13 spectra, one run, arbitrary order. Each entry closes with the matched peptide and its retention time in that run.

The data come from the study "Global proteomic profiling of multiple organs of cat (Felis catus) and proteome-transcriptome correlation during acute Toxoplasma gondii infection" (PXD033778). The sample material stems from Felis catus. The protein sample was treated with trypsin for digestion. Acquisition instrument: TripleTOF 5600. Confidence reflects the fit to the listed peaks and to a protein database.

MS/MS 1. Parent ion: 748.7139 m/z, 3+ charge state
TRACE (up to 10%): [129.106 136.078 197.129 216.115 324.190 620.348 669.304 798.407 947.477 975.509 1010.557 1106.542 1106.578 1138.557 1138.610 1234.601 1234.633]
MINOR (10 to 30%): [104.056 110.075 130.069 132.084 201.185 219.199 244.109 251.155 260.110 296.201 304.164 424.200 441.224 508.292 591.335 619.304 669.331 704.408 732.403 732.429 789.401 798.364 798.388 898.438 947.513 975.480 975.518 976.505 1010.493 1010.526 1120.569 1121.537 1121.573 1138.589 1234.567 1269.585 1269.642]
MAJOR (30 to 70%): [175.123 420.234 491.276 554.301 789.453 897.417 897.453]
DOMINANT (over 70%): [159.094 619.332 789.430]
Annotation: 304.164 [y2 +ER], 441.224 [y3 +H], 554.301 [y4 +L], 669.331 [y5 +D], 798.364 [y6 +E], 897.453 [y7 +V], 1010.526 [y8 +I], 1138.589 [y9 +Q], 1269.642 [y10 +M], 420.234 [b1 +[iTRAQ8plex]-D], 491.276 [b2 +A], 619.332 [b3 +Q], 732.429 [b4 +I], 789.430 [b5 +G], 975.518 [b6 +W], 1106.578 [b7 +M], 1234.633 [b8 +Q], 424.200 [y3-NH3], 1120.569 [y9-H2O], 1121.573 [y9-NH3], 591.335 [a3], 216.115 [internal GW-CO], 244.109 [internal GW], 159.094 [imm W]
Matches:
#1 [iTRAQ8plex]-DAQIGWMQIVEDLHER, probability 99%
RT: 49.4 min

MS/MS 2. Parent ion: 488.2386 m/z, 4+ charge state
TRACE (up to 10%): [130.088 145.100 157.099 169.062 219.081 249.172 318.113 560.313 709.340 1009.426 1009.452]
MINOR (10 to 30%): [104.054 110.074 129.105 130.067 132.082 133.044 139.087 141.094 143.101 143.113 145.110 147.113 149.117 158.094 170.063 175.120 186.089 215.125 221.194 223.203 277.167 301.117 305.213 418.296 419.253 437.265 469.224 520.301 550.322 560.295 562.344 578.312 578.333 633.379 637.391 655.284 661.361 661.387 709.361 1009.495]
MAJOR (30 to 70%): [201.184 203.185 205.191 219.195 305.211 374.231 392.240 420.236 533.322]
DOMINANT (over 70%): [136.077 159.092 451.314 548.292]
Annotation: 451.314 [y1 +K[iTRAQ8plex]], 392.240 [b1 +[iTRAQ8plex]-S], 578.333 [b2 +W], 709.361 [b3 +M], 1009.452 [b6 +NAD], 562.344 [y2-NH3], 560.313 [b2-H2O], 550.322 [a2], 104.054 [imm M], 159.092 [imm W], 305.211 [whole tag]
Matches:
#1 [iTRAQ8plex]-SWMNADMAC[Carbamidomethyl]QK[iTRAQ8plex], probability 99%
RT: 28.4 min

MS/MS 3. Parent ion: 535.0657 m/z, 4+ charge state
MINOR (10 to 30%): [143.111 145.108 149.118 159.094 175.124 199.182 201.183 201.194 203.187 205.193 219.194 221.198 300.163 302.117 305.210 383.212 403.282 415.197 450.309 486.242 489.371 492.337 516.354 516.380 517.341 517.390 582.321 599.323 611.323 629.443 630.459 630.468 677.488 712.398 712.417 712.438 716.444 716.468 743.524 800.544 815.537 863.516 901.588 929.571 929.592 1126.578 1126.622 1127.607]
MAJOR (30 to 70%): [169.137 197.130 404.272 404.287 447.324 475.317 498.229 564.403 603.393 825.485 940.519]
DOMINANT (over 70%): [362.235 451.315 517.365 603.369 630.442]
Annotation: 486.242 [y4], 599.323 [y5 +L], 300.163 [y5(2+)], 712.417 [y6 +I], 825.485 [y7 +I], 940.519 [y8 +D], 1126.622 [y9 +W], 362.235 [b1 +[iTRAQ8plex]-G], 475.317 [b2 +I], 603.369 [b3 +Q], 716.468 [b4 +L], 815.537 [b5 +V], 447.324 [a2], 415.197 [internal WDI], 611.323 [internal PVWDI], 159.094 [imm W], 305.210 [whole tag]
Matches:
#1 [iTRAQ8plex]-GIQLVPVWDIILSSHR, probability 99%
RT: 52.3 min

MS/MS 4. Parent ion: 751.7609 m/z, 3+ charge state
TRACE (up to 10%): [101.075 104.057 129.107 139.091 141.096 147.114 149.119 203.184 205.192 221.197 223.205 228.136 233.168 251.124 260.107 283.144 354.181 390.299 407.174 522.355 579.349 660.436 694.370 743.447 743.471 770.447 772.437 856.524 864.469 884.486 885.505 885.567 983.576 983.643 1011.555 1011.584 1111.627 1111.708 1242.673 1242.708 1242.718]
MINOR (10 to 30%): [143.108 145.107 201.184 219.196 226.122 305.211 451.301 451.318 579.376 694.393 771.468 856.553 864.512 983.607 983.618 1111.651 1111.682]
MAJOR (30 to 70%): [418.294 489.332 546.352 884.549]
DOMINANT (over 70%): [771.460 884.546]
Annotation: 451.318 [y1 +K[iTRAQ8plex]], 522.355 [y2 +A], 579.376 [y3 +G], 694.393 [y4 +D], 864.512 [y6 +IG], 1011.584 [y7 +F], 418.294 [b1 +[iTRAQ8plex]-L], 489.332 [b2 +A], 546.352 [b3 +G], 771.468 [b5 +PQ], 884.549 [b6 +L], 983.618 [b7 +V], 1111.682 [b8 +Q], 1242.718 [b9 +M], 390.299 [a1], 743.471 [a5], 856.553 [a6], 407.174 [internal QMF], 305.211 [whole tag]
Matches:
#1 [iTRAQ8plex]-LAGPQLVQMFIGDGAK[iTRAQ8plex], probability 99%
RT: 50.5 min

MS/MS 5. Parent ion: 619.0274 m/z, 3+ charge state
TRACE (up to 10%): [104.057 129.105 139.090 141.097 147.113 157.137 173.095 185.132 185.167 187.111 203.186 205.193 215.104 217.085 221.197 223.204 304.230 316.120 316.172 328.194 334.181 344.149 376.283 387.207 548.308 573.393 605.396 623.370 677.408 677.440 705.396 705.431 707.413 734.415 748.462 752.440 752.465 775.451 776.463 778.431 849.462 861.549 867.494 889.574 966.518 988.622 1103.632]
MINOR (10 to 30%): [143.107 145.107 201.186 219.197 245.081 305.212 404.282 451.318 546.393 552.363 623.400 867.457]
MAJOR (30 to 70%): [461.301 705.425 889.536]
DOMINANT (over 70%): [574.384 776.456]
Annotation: 451.318 [y1 +K[iTRAQ8plex]], 552.363 [y2 +T], 623.400 [y3 +A], 752.440 [y4 +E], 867.457 [y5 +D], 404.282 [b1 +[iTRAQ8plex]-V], 461.301 [b2 +G], 574.384 [b3 +L], 705.425 [b4 +M], 776.463 [b5 +A], 889.536 [b6 +I], 988.622 [b7 +V], 1103.632 [b8 +D], 605.396 [y3-H2O], 849.462 [y5-H2O], 376.283 [a1], 546.393 [a3], 748.462 [a5], 861.549 [a6], 215.104 [internal VD], 305.212 [whole tag]
Matches:
#1 [iTRAQ8plex]-VGLMAIVDEATK[iTRAQ8plex], probability 99%
RT: 48.3 min

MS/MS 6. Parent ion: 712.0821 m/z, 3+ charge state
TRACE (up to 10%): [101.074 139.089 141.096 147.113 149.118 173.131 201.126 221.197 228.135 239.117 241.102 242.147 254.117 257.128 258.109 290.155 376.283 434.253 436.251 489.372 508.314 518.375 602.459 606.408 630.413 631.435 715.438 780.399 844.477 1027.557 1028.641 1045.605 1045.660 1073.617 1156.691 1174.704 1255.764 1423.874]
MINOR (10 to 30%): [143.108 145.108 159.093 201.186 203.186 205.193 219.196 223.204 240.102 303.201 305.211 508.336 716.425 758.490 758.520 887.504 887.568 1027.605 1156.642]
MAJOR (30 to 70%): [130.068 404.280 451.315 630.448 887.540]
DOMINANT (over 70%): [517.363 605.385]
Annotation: 451.315 [y1 +K[iTRAQ8plex]], 508.336 [y2 +G], 605.385 [y3 +P], 303.201 [y3(2+)], 404.280 [b1 +[iTRAQ8plex]-V], 517.363 [b2 +L], 630.448 [b3 +I], 758.520 [b4 +Q], 887.540 [b5 +E], 1073.617 [b6 +W], 715.438 [y4-H2O], 716.425 [y4-NH3], 844.477 [y5-NH3], 1156.642 [b7-H2O], 376.283 [a1], 489.372 [a2], 602.459 [a3], 228.135 [internal VQ], 242.147 [internal IQ], 258.109 [internal QE], 159.093 [imm W], 305.211 [whole tag]
Matches:
#1 [iTRAQ8plex]-VLIQEWTVQQPGK[iTRAQ8plex], probability 99%
RT: 39.1 min

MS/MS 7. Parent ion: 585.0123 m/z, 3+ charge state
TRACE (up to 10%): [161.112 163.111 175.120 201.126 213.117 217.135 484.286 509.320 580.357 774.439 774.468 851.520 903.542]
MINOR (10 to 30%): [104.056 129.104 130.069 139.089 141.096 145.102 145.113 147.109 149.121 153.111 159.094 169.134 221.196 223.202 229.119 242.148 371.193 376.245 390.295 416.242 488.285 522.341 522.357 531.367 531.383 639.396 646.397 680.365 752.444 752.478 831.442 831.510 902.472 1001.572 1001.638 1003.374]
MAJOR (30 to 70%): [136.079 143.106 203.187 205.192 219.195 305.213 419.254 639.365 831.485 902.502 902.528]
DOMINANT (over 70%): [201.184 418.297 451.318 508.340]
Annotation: 451.318 [y1 +K[iTRAQ8plex]], 508.340 [y2 +G], 752.478 [y4 +LM], 851.520 [y5 +V], 418.297 [b1 +[iTRAQ8plex]-L], 531.383 [b2 +L], 646.397 [b3 +D], 774.468 [b4 +Q], 831.485 [b5 +G], 902.528 [b6 +A], 390.295 [a1], 305.213 [whole tag]
Matches:
#1 [iTRAQ8plex]-LLDQGAVLMGK[iTRAQ8plex], probability 90%
RT: 41.4 min

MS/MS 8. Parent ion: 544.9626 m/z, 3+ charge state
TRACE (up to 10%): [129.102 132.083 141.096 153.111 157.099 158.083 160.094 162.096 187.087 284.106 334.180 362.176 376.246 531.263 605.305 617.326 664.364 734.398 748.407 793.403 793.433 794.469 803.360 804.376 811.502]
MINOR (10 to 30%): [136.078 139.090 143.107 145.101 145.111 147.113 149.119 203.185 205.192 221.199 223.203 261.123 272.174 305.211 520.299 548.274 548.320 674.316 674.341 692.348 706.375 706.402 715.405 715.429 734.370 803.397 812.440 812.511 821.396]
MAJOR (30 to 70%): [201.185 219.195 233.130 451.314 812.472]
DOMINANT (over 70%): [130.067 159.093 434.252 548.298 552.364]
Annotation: 451.314 [y1 +K[iTRAQ8plex]], 552.364 [y2 +T], 715.429 [y3 +Y], 812.472 [y4 +P], 434.252 [b1 +[iTRAQ8plex]-E], 548.298 [b2 +N], 734.370 [b3 +W], 821.396 [b4 +S], 794.469 [y4-H2O], 531.263 [b2-NH3], 803.397 [b4-H2O], 804.376 [b4-NH3], 520.299 [a2], 706.375 [a3], 793.403 [a4], 261.123 [internal PY], 136.078 [imm Y], 159.093 [imm W], 305.211 [whole tag]
Matches:
#1 [iTRAQ8plex]-ENWSPYTK[iTRAQ8plex], probability 99%
RT: 25.2 min

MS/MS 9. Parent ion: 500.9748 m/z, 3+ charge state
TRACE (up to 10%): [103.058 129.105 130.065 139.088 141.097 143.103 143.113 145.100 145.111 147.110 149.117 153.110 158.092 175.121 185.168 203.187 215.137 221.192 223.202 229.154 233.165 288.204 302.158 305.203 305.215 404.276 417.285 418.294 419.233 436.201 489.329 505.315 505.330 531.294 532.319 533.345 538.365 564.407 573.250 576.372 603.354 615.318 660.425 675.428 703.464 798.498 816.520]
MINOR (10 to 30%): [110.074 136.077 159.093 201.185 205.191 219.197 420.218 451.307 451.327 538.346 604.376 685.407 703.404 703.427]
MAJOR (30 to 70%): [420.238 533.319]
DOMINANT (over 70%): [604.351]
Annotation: 451.307 [y1 +K[iTRAQ8plex]], 538.346 [y2 +S], 685.407 [y3 +F], 798.498 [y4 +L], 420.238 [b1 +[iTRAQ8plex]-D], 533.319 [b2 +I], 604.351 [b3 +A], 703.427 [b4 +V], 816.520 [b5 +L], 505.330 [a2], 576.372 [a3], 675.428 [a4]
Matches:
#1 [iTRAQ8plex]-DIAVLFSK[iTRAQ8plex], probability 99%
RT: 40.8 min

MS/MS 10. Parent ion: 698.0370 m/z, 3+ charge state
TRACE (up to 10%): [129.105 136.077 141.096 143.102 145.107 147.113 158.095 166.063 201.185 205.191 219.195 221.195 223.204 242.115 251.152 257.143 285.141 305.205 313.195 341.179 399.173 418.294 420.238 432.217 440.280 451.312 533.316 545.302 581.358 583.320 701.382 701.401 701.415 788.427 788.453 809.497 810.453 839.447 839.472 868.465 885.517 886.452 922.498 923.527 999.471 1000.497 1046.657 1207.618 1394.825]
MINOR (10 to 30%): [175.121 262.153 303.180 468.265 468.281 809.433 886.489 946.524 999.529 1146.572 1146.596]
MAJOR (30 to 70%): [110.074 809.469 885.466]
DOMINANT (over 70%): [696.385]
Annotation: 175.121 [y1 +R], 303.180 [y3 +GA], 432.217 [y4 +E], 545.302 [y5 +I], 701.401 [y7 +GV], 788.427 [y8 +S], 885.466 [y9 +P], 999.529 [y10 +N], 1146.596 [y11 +F], 468.281 [b1 +[iTRAQ8plex]-Y], 581.358 [b2 +I], 696.385 [b3 +D], 809.469 [b4 +I], 946.524 [b5 +H], 1207.618 [b7 +FN], 158.095 [y1-NH3], 868.465 [y9-NH3], 886.452 [b13-H2O(2+)], 440.280 [a1], 242.115 [internal PSG], 251.152 [internal IH], 341.179 [internal PSGV], 399.173 [internal HFN], 110.074 [imm H], 136.077 [imm Y]
Matches:
#1 [iTRAQ8plex]-YIDIHFNPSGVIEGAR, probability 99%
RT: 40.4 min

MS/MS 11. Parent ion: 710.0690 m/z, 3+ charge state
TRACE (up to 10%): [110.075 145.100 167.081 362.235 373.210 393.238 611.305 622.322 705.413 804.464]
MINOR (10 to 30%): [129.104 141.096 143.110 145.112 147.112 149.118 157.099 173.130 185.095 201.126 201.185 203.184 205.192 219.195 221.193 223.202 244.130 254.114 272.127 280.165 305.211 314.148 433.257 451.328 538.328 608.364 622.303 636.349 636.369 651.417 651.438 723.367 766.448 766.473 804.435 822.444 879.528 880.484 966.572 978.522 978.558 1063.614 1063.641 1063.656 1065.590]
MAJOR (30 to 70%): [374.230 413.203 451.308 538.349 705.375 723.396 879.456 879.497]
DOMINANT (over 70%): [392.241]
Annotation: 538.349 [y2 +SK[iTRAQ8plex]], 651.438 [y3 +L], 766.473 [y4 +D], 966.572 [y6 +SL], 1063.641 [y7 +P], 392.241 [b1 +[iTRAQ8plex]-S], 636.369 [b3 +PF], 723.396 [b4 +S], 879.497 [b6 +VG], 978.558 [b7 +V], 1065.590 [b8 +S], 705.375 [b4-H2O], 804.464 [b5-H2O], 608.364 [a3], 244.130 [internal SVG], 254.114 [internal SPS-H2O], 272.127 [internal SPS], 413.203 [internal PSLD], 305.211 [whole tag]
Matches:
#1 [iTRAQ8plex]-SPFSVGVSPSLDLSK[iTRAQ8plex], probability 99%
RT: 39.2 min

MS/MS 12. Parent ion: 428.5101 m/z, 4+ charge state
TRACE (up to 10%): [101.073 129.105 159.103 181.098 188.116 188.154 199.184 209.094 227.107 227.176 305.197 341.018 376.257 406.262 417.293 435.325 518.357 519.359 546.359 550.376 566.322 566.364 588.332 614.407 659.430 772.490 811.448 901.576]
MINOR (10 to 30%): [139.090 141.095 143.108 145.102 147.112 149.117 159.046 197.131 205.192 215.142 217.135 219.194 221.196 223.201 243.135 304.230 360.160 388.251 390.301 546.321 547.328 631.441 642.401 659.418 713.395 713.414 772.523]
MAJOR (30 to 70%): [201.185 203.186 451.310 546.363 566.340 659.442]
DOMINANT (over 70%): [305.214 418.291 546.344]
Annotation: 451.310 [y1 +K[iTRAQ8plex]], 566.340 [y2 +D], 713.414 [y3 +F], 418.291 [b1 +[iTRAQ8plex]-L], 546.359 [b2 +Q], 659.442 [b3 +L], 772.523 [b4 +L], 901.576 [b5 +E], 642.401 [b3-NH3], 390.301 [a1], 518.357 [a2], 631.441 [a3], 101.073 [imm Q], 305.214 [whole tag]
Matches:
#1 [iTRAQ8plex]-LQLLEPFDK[iTRAQ8plex], probability 99%
RT: 47.2 min

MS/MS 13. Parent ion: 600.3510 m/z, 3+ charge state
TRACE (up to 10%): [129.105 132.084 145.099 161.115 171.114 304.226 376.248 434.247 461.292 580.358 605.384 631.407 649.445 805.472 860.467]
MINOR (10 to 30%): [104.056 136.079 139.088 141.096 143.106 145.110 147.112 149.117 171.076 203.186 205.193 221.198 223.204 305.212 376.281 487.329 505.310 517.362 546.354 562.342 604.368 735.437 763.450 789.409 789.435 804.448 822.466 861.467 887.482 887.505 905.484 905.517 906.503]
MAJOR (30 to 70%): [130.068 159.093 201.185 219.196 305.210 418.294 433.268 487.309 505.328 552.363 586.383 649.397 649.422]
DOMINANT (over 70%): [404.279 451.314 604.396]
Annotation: 451.314 [y1 +K[iTRAQ8plex]], 552.363 [y2 +T], 649.422 [y3 +P], 763.450 [y4 +N], 404.279 [b1 +[iTRAQ8plex]-V], 505.328 [b2 +T], 604.396 [b3 +V], 735.437 [b4 +M], 822.466 [b5 +S], 631.407 [y3-H2O], 487.309 [b2-H2O], 586.383 [b3-H2O], 804.448 [b5-H2O], 905.517 [b6-H2O], 376.281 [a1], 305.212 [whole tag]
Matches:
#1 [iTRAQ8plex]-VTVMSTINPTK[iTRAQ8plex], probability 99%
RT: 30.0 min